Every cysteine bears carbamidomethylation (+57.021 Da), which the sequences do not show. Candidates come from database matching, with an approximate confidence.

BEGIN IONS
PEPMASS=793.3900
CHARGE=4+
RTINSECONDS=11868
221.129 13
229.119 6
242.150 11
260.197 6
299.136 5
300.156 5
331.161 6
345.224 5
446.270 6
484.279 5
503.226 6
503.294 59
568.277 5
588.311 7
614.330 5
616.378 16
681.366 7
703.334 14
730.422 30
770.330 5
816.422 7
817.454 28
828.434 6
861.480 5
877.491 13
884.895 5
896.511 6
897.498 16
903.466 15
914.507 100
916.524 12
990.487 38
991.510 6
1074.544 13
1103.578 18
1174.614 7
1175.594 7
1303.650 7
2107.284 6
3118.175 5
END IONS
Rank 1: SKDYEFMWNPHLGYILTCPSNLGTGLR selected as M+1
Probability correct: 90%
Monoisotopic mass: 3168.5161 Da | Explained intensity: 52% | Protein match: Creatine kinase B-type (CKB, P12277) | Residues: 266-292 | Neutral mass: 3169.531 Da (M+1 peak)
Peaks accounted for:
  914.51 y9
  503.29 y5
  730.42 y7
  817.45 y8
  616.38 y6
  1074.54 y10
  1175.59 y11
  331.16 b3
  446.27 y4
  884.90 b14++
  299.14 int. PSN
  770.33 b6
  345.22 y3

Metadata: The sample was obtained from Homo sapiens. Conditions of this sample: material: colon mucosa biopsy (sigmoid); clinical group: healthy control; method: nanoLC C18, Q Exactive Plus, positive DDA, label-free. Enzyme: trypsin. Tandem mass spectra were obtained by HCD.